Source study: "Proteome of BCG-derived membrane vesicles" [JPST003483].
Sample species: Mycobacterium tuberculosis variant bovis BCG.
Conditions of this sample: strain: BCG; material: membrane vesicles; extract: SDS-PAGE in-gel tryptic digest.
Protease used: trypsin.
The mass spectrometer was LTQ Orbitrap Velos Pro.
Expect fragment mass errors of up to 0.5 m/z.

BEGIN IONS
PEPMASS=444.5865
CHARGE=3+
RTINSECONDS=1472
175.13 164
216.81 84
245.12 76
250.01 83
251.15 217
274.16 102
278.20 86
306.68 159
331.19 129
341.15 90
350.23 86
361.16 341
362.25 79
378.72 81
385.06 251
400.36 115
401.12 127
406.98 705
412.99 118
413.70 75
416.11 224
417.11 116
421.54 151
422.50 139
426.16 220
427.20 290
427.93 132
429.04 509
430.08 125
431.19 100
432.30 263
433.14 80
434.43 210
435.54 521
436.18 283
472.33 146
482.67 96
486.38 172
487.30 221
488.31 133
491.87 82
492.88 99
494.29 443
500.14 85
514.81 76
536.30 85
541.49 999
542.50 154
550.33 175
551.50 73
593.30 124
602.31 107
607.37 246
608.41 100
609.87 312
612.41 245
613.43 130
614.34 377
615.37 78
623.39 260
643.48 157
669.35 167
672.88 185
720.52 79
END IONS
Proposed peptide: IHVEALGGH[Carbamidomethyl]LTK
Estimated probability: 70%
Next best: nothing close
Precursor neutral mass: 1330.738 Da
Ion assignments:
612.41  y5
669.35  y6
427.20  y8++
491.87  y9++
541.49  y10++
609.87  y11++
406.98  y11+++
251.15  b2
350.23  b3
550.33  b5
720.52  b7
486.38  b9++
593.30  b11++
361.16  y3 or b7++
551.50  b5 isotope
613.43  y5 isotope